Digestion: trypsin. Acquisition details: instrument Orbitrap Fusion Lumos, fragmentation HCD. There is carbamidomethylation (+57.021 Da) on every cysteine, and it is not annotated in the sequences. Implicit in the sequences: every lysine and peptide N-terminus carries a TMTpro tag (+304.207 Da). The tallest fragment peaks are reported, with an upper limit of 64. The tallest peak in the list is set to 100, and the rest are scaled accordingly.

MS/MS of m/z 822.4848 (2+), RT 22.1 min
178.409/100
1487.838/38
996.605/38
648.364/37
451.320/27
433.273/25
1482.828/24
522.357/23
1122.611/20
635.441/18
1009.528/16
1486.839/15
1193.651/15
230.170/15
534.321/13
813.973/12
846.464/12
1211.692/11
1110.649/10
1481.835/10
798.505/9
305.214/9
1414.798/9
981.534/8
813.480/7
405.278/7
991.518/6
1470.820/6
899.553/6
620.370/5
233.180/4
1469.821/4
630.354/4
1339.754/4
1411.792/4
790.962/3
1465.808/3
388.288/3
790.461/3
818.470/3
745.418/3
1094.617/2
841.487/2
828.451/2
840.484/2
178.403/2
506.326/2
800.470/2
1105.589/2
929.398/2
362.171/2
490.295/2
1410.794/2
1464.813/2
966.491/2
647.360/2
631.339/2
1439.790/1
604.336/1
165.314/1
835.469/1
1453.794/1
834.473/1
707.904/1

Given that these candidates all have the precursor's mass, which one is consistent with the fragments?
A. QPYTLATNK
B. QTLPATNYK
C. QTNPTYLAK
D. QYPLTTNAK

QTNPTYLAK (C).

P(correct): 99%
Peak assignments:
305.214 tag ion
362.171 int. PTY
405.278 a1
433.273 b1
451.320 y1
490.295 y6-NH3 2+
506.326 a2
522.357 y2
534.321 b2
620.370 a3
630.354 b3-H2O
631.339 b3-NH3
635.441 y3
648.364 b3
745.418 b4
798.505 y4
813.480 prec-H2O 2+
813.973 prec-NH3 2+
818.470 a5
828.451 b5-H2O
846.464 b5
899.553 y5
981.534 a6
991.518 b6-H2O
996.605 y6
1009.528 b6
1094.617 a7
1105.589 b7-NH3
1110.649 y7
1122.611 b7
1193.651 b8
1211.692 y8